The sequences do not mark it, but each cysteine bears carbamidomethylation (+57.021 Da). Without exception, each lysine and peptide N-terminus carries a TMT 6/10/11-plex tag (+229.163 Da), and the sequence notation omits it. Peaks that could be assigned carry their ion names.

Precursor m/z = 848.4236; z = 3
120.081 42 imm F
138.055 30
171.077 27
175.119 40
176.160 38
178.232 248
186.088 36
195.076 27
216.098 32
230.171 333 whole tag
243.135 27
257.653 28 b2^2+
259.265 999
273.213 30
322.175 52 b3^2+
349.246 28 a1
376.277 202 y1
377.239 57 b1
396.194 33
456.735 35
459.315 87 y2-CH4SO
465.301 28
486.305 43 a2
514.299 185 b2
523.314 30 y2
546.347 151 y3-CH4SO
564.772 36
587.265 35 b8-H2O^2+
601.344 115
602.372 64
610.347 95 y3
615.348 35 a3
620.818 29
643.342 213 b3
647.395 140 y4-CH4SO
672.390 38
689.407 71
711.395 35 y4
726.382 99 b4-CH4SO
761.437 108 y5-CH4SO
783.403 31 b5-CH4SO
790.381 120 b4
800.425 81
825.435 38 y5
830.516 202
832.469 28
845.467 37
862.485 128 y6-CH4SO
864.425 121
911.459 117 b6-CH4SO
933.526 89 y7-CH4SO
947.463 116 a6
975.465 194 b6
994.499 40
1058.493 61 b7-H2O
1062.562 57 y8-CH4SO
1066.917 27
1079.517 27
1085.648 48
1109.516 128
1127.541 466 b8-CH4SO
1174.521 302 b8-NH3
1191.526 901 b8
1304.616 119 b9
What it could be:
#1 FHEM(ox)GQTDLLEATNTSM(ox)K: 0.99
Mods: oxidation on M4 and oxidation on M17
Elemental formula: C102[13C]8H177N25[15N]2O37S2
Error: +1.6 ppm
Matched intensity: 64%
Bonds covered: 12 of 17
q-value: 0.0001
From protein: Calcium-transporting ATPase (yloB, O34431)
Species: Bacillus subtilis
Residues the ladder does not order: G5-Q6, T7-D8, L10-T13

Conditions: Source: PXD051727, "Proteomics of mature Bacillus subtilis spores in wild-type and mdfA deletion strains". Organism(s): Bacillus subtilis PY79. The digesting enzyme was trypsin. Instrument: Orbitrap Fusion.